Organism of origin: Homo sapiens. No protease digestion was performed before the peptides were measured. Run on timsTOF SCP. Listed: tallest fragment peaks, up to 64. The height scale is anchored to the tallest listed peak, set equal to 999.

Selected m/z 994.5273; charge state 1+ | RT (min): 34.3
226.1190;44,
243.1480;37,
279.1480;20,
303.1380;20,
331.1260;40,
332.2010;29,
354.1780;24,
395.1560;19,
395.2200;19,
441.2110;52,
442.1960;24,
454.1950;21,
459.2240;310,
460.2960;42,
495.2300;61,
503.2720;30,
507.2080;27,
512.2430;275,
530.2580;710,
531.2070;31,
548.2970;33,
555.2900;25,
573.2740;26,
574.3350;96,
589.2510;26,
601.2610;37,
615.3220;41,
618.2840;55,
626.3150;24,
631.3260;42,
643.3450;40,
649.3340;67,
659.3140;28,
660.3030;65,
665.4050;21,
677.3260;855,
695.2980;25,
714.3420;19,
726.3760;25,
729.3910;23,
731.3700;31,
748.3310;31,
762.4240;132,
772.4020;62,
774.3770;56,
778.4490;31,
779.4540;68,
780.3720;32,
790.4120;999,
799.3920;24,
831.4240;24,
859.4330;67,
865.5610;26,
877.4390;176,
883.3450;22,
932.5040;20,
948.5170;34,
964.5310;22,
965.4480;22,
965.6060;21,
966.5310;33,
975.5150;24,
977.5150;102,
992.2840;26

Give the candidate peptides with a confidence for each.
SENKAFISV
Estimated confidence: 0.99
Could also be: none close

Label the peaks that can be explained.
y(7) (778.4490); b(3) (331.1260); b(4) (459.2240); b(5) (530.2580); b(6) (677.3260); b(7) (790.4120); b(8) (877.4390); b(4)-H2O (441.2110); b(4)-NH3 (442.1960); b(5)-H2O (512.2430); b(6)-H2O (659.3140); b(6)-NH3 (660.3030); b(7)-H2O (772.4020); b(8)-H2O (859.4330); a(6) (649.3340); a(7) (762.4240); internal NK (243.1480); internal AFI (332.2010); internal KAFI (460.2960)

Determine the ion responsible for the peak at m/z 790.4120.
Peak at m/z 790.4120, assigned b(7): the first 7 residues (SENKAFI), charge 1+.